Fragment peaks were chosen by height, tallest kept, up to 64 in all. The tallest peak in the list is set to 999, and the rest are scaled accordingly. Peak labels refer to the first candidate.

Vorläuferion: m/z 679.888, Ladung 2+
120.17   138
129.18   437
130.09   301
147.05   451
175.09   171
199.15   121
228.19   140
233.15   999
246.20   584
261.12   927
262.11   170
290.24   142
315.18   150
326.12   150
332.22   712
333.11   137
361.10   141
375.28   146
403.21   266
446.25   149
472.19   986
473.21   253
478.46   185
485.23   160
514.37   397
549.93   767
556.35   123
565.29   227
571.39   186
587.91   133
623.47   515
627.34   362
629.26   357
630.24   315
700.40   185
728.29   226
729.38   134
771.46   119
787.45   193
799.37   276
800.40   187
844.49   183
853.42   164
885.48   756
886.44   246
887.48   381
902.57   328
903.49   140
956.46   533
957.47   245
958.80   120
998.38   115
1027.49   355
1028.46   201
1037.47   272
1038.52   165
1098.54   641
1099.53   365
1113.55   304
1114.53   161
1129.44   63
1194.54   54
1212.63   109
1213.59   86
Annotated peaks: 147.05 is y1 +K; 246.20 is y2 +V; 375.28 is y3 +E; 472.19 is y4 +P; 571.39 is y5 +V; 885.48 is y8 +GQ[Deamidated]K; 956.46 is y9 +A; 1027.49 is y10 +A; 514.37 is y10++; 1098.54 is y11 +A; 549.93 is y11++; 623.47 is y12++ +F; 261.12 is b2 +LF; 332.22 is b3 +A; 403.21 is b4 +A; 887.48 is b9; 1113.55 is b11 +PE; 1212.63 is b12 +V; 228.19 is y2-H2O; 771.46 is b8-NH3; 1194.54 is b12-H2O; 233.15 is a2; 446.25 is a5; 120.17 is immonium F; 473.21 is y4 isotope; 886.44 is y8 isotope; 957.47 is y9 isotope; 1028.46 is y10 isotope; 1099.53 is y11 isotope; 1114.53 is b11 isotope; 1213.59 is b12 isotope
Top candidate: LFAAAGQ[Deamidated]KVPEVK [highly likely, 90%]
PTMs: deamidation on Q7
Formula: C63H103N15O18
Calculated mass: 1357.7606 Da
Intensity explained: 65%
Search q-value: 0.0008
Residues whose order the peaks leave open: G6-K8

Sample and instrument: Enzyme used for proteolysis: trypsin. Note that the data were acquired on Orbitrap Fusion with HCD fragmentation. Fragments were measured at unit resolution, so match them within 0.5 m/z.